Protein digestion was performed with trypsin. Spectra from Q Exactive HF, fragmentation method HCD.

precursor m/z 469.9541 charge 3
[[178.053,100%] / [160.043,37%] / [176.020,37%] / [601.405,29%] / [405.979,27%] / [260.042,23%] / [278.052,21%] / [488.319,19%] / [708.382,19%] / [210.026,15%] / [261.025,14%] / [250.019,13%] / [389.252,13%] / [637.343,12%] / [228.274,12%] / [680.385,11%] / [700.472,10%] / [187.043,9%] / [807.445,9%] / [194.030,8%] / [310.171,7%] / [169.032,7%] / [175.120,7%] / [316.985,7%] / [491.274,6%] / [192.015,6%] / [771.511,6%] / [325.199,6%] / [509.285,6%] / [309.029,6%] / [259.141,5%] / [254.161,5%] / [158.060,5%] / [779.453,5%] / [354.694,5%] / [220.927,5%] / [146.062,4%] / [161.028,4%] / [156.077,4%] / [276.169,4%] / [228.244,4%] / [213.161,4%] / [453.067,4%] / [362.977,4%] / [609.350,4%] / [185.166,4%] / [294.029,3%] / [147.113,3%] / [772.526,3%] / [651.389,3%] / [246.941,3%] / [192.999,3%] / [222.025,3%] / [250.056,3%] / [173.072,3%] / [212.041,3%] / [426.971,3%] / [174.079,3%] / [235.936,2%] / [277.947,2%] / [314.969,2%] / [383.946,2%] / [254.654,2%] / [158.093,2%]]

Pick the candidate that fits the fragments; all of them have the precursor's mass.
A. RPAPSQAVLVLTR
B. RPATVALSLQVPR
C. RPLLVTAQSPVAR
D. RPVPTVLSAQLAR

Option A, RPAPSQAVLVLTR. Matched fragment ions of the b and y series: 14 for A, 3 for B, 2 for C and 3 for D.

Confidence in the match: firm
Assignments: 175.120 y1+; 276.169 y2+; 389.252 y3+; 488.319 y4+; 601.405 y5+; 700.472 y6+; 771.511 y7+; 254.161 b2+; 325.199 b3+; 509.285 b5+; 637.343 b6+; 708.382 b7+; 354.694 b7++; 807.445 b8+; 158.093 y1-NH3+; 259.141 y2-NH3+; 491.274 b5-H2O+; 310.171 b6-H2O++; 609.350 a6+; 680.385 a7+; 779.453 a8+